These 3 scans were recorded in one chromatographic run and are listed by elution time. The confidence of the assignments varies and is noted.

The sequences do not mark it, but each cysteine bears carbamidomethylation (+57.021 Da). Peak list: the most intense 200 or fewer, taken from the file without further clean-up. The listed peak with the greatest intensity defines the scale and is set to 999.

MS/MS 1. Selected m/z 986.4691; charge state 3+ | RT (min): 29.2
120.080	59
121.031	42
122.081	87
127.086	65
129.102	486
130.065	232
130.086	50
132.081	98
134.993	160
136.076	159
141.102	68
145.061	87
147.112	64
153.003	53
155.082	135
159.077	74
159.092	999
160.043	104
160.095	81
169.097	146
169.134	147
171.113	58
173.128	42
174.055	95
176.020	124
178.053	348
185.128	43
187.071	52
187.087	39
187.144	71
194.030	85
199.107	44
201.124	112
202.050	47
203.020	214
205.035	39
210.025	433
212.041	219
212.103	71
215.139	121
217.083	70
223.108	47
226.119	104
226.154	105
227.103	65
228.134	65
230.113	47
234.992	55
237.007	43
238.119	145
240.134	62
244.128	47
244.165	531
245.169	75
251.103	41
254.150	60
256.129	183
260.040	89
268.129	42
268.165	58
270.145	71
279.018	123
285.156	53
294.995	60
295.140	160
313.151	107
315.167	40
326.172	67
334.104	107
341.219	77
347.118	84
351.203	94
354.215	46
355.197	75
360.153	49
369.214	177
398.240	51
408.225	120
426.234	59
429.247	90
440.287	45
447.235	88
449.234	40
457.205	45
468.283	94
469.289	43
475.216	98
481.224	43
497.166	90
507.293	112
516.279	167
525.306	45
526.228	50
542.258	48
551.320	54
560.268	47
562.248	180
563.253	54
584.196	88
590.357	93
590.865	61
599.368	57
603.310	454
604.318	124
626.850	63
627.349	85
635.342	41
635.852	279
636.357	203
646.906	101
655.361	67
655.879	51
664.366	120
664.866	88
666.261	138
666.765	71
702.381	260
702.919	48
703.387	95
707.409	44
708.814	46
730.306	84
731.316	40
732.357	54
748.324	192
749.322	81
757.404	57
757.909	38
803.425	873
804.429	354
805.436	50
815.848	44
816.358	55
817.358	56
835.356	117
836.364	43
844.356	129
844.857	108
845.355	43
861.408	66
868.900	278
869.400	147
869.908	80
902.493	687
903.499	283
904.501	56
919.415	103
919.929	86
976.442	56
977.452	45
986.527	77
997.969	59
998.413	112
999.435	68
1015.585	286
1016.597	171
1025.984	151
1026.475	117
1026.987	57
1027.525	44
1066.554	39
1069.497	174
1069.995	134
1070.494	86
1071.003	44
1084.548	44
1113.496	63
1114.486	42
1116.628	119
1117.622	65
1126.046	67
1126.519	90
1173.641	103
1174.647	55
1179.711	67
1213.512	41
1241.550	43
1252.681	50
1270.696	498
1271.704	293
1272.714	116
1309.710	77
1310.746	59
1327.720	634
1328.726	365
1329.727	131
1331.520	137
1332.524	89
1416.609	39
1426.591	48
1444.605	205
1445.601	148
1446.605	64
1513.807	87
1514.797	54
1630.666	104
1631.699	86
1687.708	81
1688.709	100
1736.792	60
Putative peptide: SVASASVIEKQNLEGDHNDAAM[Oxidation]ETEAPK
Chance of being right: 25%
Explained peaks: 147.112 y1 | 244.165 y2 | 1444.605 y13 | 1630.666 y15 | 1327.720 b13 | 664.366 b13++ | 757.404 b15++ | 997.969 b19++ | 129.102 y1-H2O | 130.086 y1-NH3 | 226.154 y2-H2O | 426.234 y4-H2O | 1426.591 y13-H2O | 1113.496 y20-NH3++ | 169.097 b2-H2O | 240.134 b3-H2O | 1309.710 b13-H2O | 655.361 b13-H2O++ | 245.169 y2 isotope | 664.866 b13++ isotope | 757.909 b15++ isotope | 1328.726 b13 isotope | 1329.727 b13 2nd isotope | 1445.601 y13 isotope | 1446.605 y13 2nd isotope

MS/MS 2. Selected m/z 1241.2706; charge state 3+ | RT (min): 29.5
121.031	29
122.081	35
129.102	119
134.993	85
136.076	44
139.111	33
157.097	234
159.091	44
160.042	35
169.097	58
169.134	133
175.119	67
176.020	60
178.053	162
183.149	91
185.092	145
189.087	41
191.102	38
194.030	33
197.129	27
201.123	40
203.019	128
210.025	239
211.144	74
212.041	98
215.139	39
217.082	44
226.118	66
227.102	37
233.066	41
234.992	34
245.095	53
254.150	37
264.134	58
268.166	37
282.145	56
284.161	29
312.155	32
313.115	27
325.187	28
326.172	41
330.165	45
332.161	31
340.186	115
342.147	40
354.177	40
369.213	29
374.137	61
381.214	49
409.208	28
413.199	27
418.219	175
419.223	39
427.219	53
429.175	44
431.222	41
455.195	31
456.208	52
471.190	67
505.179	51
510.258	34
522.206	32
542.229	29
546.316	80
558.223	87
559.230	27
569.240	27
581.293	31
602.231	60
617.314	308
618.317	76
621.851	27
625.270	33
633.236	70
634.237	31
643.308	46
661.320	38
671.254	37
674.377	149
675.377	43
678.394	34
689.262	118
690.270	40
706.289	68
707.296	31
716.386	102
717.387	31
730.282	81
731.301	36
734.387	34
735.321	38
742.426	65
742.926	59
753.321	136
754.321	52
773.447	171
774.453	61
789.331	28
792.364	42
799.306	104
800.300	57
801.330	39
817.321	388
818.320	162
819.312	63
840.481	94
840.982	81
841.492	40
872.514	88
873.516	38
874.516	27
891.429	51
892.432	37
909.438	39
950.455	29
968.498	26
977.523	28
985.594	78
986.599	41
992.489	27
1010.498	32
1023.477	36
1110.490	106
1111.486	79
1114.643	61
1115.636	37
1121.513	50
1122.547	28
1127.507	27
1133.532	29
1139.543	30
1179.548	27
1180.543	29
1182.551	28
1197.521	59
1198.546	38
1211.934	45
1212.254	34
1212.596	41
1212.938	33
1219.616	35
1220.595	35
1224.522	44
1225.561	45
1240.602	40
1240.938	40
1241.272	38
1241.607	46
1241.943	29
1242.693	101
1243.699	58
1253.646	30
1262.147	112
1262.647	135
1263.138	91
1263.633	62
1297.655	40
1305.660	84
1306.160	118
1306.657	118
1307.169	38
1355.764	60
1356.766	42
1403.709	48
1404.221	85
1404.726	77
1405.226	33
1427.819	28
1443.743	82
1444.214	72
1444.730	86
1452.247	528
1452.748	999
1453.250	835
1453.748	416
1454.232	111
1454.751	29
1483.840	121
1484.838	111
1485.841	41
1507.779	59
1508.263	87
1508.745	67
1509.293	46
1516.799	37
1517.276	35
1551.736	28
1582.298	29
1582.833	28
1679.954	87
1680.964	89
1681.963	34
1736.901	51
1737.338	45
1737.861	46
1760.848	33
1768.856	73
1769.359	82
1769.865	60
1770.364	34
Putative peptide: SPPM[Oxidation]EMQPPVSPQQSECNPVGALQELVVQKGWR picked at isotope +2
Chance of being right: 95%
PTMs: oxidation on M4; Formula: C160H255N45O51S3; Intensity explained: 62%; Cleavages seen: 22 of 32; Source protein: RISC-loading complex subunit TARBP2 (Tarbp2, P97473)
Explained peaks: 175.119 y1 | 418.219 y3 | 546.316 y4 | 674.377 y5 | 773.447 y6 | 872.514 y7 | 985.594 y8 | 1114.643 y9 | 621.851 y10++ | 1355.764 y11 | 678.394 y11++ | 1483.840 y13 | 742.426 y13++ | 1679.954 y15 | 840.481 y15++ | 977.523 y17++ | 1262.147 y22++ | 1305.660 y23++ | 1403.709 y25++ | 1452.247 y26++ | 185.092 b2 | 282.145 b3 | 429.175 b4 | 558.223 b5 | 689.262 b6 | 817.321 b7 | 1110.490 b10 | 1197.521 b11 | 1253.646 y22-NH3++ | 1443.743 y26-NH3++ | 1507.779 y27-NH3++ | 264.134 b3-H2O | 671.254 b6-H2O | 753.321 b7-CH4SO | 799.306 b7-H2O | 1133.532 b11-CH4SO | 157.097 a2 | 254.150 a3 | 789.331 a7 | 1240.602 parent+++ | 169.134 int PV-CO | 189.087 int SE-CO | 197.129 int PV | 217.082 int SE | 226.118 int QP | 245.095 int PM[Oxidation] | 284.161 int PVS | 325.187 int PVGA | 342.147 int PPM[Oxidation] | 354.177 int PQQ | 374.137 int PM[Oxidation]E | 381.214 int PPVS | 471.190 int PPM[Oxidation]E | 505.179 int PM[Oxidation]EM | 602.231 int PPM[Oxidation]EM | 633.236 int PM[Oxidation]EMQ | 730.282 int PQQSEC | 159.091 immonium W | 419.223 y3 isotope | 559.230 b5 isotope | 634.237 int PM[Oxidation]EMQ isotope | 675.377 y5 isotope | 690.270 b6 isotope | 742.926 y13++ isotope | 754.321 b7-CH4SO isotope | 774.453 y6 isotope | 818.320 b7 isotope | 840.982 y15++ isotope | 873.516 y7 isotope | 874.516 y7 2nd isotope | 986.599 y8 isotope | 1111.486 b10 isotope | 1240.938 parent+++ isotope | 1241.272 parent+++ 2nd isotope | 1241.607 parent+++ 3rd isotope | 1262.647 y22++ isotope | 1263.138 y22++ 2nd isotope | 1263.633 y22++ 3rd isotope | 1306.160 y23++ isotope | 1306.657 y23++ 2nd isotope | 1307.169 y23++ 3rd isotope | 1356.766 y11 isotope | 1404.221 y25++ isotope | 1404.726 y25++ 2nd isotope | 1405.226 y25++ 3rd isotope | 1452.748 y26++ isotope | 1453.250 y26++ 2nd isotope | 1453.748 y26++ 3rd isotope | 1484.838 y13 isotope | 1485.841 y13 2nd isotope | 1680.964 y15 isotope | 1681.963 y15 2nd isotope

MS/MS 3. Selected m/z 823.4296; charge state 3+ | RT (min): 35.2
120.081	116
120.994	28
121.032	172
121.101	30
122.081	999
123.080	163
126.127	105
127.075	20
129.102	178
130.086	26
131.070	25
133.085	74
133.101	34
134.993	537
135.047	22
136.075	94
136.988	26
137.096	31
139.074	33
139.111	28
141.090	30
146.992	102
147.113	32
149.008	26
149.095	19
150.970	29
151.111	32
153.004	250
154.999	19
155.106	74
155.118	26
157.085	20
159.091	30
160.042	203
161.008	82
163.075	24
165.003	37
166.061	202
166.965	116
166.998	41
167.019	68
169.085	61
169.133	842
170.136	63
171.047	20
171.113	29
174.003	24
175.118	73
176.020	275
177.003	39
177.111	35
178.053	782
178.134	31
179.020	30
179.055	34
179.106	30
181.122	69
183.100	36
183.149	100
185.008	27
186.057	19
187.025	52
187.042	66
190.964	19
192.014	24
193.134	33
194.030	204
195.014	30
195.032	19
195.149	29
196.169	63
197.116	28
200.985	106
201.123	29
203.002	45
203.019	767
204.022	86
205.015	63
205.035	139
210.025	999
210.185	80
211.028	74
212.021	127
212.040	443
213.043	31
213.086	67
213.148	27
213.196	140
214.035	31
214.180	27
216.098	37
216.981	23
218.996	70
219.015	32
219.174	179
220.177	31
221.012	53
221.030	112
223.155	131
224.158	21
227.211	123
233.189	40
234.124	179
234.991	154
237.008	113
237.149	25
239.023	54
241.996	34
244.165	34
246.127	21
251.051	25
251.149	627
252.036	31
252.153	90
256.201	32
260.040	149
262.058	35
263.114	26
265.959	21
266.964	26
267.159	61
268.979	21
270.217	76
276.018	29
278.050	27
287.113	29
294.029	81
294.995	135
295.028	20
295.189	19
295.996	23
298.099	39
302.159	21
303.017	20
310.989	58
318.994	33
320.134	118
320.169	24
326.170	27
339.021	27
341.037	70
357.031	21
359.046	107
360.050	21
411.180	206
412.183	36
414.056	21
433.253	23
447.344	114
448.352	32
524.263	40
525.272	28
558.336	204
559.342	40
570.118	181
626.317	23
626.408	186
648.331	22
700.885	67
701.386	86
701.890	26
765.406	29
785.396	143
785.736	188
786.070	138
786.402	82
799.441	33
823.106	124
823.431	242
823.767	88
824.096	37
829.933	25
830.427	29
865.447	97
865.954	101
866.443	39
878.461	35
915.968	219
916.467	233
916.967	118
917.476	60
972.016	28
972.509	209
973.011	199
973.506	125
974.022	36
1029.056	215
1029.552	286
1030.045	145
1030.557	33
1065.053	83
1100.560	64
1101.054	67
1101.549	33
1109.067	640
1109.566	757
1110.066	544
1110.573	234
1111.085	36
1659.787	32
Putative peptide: LHCLLTAEELRAQTASDAGVGVR picked at isotope +1
Chance of being right: 90%
PTMs: only the fixed ones; Formula: C103H175N33O35S; Intensity explained: 31%; Cleavages seen: 11 of 22; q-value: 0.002; Source protein: Endoribonuclease Dicer (Dicer1, Q8R418)
Explained peaks: 175.118 y1 | 558.336 y6 | 700.885 y14++ | 765.406 y15++ | 829.933 y16++ | 865.447 y17++ | 915.968 y18++ | 972.509 y19++ | 1029.056 y20++ | 1109.067 y21++ | 785.396 y22+++ | 251.149 b2 | 411.180 b3 | 524.263 b4 | 1100.560 y21-NH3++ | 223.155 a2 | 224.158 a2 isotope | 252.153 b2 isotope | 412.183 b3 isotope | 559.342 y6 isotope | 701.386 y14++ isotope | 701.890 y14++ 2nd isotope | 785.736 y22+++ isotope | 786.070 y22+++ 2nd isotope | 786.402 y22+++ 3rd isotope | 830.427 y16++ isotope | 865.954 y17++ isotope | 916.467 y18++ isotope | 916.967 y18++ 2nd isotope | 917.476 y18++ 3rd isotope | 973.011 y19++ isotope | 973.506 y19++ 2nd isotope | 1029.552 y20++ isotope | 1030.045 y20++ 2nd isotope | 1101.054 y21-NH3++ isotope | 1101.549 y21-NH3++ 2nd isotope | 1109.566 y21++ isotope | 1110.066 y21++ 2nd isotope | 1110.573 y21++ 3rd isotope

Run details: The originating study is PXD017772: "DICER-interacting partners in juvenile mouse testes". The biological source of the sample is Mus musculus. Anti-DICER or rabbit IgG immunoprecipitation from 17–18 dpp testis lysate, on-bead trypsin digestion; Easy-nLC1200 C18 nanoLC, 30 min gradient, Q Exactive HF-X data-dependent HCD top10; Mascot/Proteome Discoverer search. The sample: material: testis lysate; time: 17-18 days postpartum; treatment: anti-DICER immunoprecipitation; extract: immunoprecipitate, on-bead trypsin digest. Protease for the digest: trypsin. The measurements used Q Exactive HF-X as the mass spectrometer and HCD for fragmentation.